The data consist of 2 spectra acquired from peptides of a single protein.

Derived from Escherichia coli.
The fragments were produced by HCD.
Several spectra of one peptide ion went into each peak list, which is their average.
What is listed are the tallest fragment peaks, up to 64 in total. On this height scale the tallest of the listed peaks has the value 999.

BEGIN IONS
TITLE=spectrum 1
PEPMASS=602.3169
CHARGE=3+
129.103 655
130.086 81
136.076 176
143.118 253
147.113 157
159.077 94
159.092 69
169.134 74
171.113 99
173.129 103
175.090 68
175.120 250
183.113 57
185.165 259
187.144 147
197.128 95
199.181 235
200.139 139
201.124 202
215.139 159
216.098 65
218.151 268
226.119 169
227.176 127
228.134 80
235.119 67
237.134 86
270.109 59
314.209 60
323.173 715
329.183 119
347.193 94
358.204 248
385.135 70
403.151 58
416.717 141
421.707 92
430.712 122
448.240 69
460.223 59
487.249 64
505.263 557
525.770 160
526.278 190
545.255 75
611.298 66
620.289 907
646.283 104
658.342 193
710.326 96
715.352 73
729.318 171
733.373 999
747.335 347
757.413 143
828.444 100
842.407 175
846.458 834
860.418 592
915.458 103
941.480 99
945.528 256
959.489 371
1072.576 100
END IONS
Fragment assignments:
- 147.113: y1 +K
- 218.151: y2 +A
- 347.193: y3 +E
- 448.240: y4 +T
- 505.263: y5 +G
- 620.289: y6 +D
- 733.373: y7 +L
- 846.458: y8 +L
- 945.528: y9 +V
- 460.223: b4
- 646.283: b6 +GE
- 747.335: b7 +T
- 860.418: b8 +L
- 430.712: b8^2
- 959.489: b9 +V
- 1072.576: b10 +L
- 129.103: y1-H2O
- 130.086: y1-NH3
- 200.139: y2-H2O
- 201.124: y2-NH3
- 329.183: y3-H2O
- 487.249: y5-H2O
- 828.444: y8-H2O
- 729.318: b7-H2O
- 842.407: b8-H2O
- 421.707: b8-H2O^2
- 941.480: b9-H2O
- 175.090: a2
- 159.077: internal GT
- 187.144: internal TL-CO
- 197.128: internal TL-H2O
- 199.181: internal LL-CO
- 215.139: internal TL
- 227.176: internal LL
- 314.209: internal TLV
- 403.151: internal DGTE
Suggested sequence: MAKEGETLVLLDGTEAK
Estimated confidence: high

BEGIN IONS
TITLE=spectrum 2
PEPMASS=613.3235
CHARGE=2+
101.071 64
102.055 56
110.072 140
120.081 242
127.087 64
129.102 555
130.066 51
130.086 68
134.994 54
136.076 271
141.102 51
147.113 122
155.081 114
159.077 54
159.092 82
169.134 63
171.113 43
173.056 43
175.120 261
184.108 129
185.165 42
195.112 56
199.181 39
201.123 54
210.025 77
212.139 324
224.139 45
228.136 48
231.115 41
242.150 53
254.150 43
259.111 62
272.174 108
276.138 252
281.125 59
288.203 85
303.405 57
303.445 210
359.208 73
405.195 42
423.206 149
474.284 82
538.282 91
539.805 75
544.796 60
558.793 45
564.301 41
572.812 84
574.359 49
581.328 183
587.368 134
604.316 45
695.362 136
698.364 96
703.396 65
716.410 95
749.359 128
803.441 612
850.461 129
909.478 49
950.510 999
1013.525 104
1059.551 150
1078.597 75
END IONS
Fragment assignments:
- 175.120: y1 +R
- 288.203: y2 +L
- 474.284: y3 +W
- 587.368: y4 +L
- 716.410: y5 +E
- 803.441: y6 +S
- 950.510: y7 +F
- 1078.597: y8 +K
- 539.805: y8^2
- 276.138: b2 +M(+15.99)K
- 423.206: b3 +F
- 212.139: b2-CH4SO
- 259.111: b2-NH3
- 359.208: b3-CH4SO
- 405.195: b3-H2O
- 581.328: parent-CH4SO^2
- 604.316: parent-H2O^2
- 102.055: imm(E)
- 120.081: imm(F)
- 159.092: imm(W)
Suggested sequence: M(+15.99)KFSELWLR
Estimated confidence: high

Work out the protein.
Phenylalanine--tRNA ligase beta subunit (pheT, P07395).

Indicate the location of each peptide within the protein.
MKFSELWLR (1-9), MAKEGETLVLLDGTEAK (280-296).

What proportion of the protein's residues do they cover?
Of the 795 residues in the protein, the peptides cover 26, or 3%.